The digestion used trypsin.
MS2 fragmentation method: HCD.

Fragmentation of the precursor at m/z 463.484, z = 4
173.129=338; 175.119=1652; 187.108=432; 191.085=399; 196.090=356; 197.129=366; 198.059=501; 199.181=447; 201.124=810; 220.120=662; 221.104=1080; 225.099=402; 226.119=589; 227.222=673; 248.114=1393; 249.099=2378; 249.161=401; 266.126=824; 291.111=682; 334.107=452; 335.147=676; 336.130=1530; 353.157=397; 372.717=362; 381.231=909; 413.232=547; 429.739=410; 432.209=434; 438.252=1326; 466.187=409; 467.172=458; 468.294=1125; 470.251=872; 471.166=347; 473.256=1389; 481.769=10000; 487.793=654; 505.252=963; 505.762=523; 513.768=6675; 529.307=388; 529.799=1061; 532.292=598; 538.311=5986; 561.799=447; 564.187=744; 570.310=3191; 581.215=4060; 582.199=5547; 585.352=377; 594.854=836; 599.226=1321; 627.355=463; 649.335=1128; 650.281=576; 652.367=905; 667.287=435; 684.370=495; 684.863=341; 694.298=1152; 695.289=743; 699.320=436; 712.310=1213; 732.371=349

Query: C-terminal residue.
R (arginine).

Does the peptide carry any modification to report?
Yes. Mods: oxidation on M14.

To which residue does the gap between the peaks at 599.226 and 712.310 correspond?
A difference of 113.084 is observed; it matches leucine or isoleucine (L/I), residue mass 113.084.

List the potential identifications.
QHSMDILSNHRPLM(+15.99)R
Estimated confidence: 99%

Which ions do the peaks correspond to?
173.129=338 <internal LS-CO>; 175.119=1652 <y1>; 187.108=432 <?>; 191.085=399 <?>; 196.090=356 <?>; 197.129=366 <?>; 198.059=501 <?>; 199.181=447 <?>; 201.124=810 <internal LS>; 220.120=662 <?>; 221.104=1080 <?>; 225.099=402 <internal HS>; 226.119=589 <?>; 227.222=673 <?>; 248.114=1393 <b2-H2O>; 249.099=2378 <b2-NH3>; 249.161=401 <?>; 266.126=824 <b2>; 291.111=682 <b5-H2O++>; 334.107=452 <internal SMD>; 335.147=676 <b3-H2O>; 336.130=1530 <b3-NH3>; 353.157=397 <b3>; 372.717=362 <?>; 381.231=909 <y6-CH4SO++>; 413.232=547 <y6++>; 429.739=410 <?>; 432.209=434 <?>; 438.252=1326 <y7-CH4SO++>; 466.187=409 <b4-H2O>; 467.172=458 <b4-NH3>; 468.294=1125 <y4-CH4SO>; 470.251=872 <y7++>; 471.166=347 <internal HSMD>; 473.256=1389 <?>; 481.769=10000 <y8-CH4SO++>; 487.793=654 <?>; 505.252=963 <y8-NH3++>; 505.762=523 <?>; 513.768=6675 <y8++>; 529.307=388 <?>; 529.799=1061 <?>; 532.292=598 <y4>; 538.311=5986 <y9-CH4SO++>; 561.799=447 <y9-NH3++>; 564.187=744 <?>; 570.310=3191 <y9++>; 581.215=4060 <b5-H2O>; 582.199=5547 <b5-NH3>; 585.352=377 <?>; 594.854=836 <?>; 599.226=1321 <b5>; 627.355=463 <?>; 649.335=1128 <?>; 650.281=576 <?>; 652.367=905 <y11-CH4SO++>; 667.287=435 <?>; 684.370=495 <y11++>; 684.863=341 <?>; 694.298=1152 <b6-H2O>; 695.289=743 <b6-NH3>; 699.320=436 <?>; 712.310=1213 <b6>; 732.371=349 <?>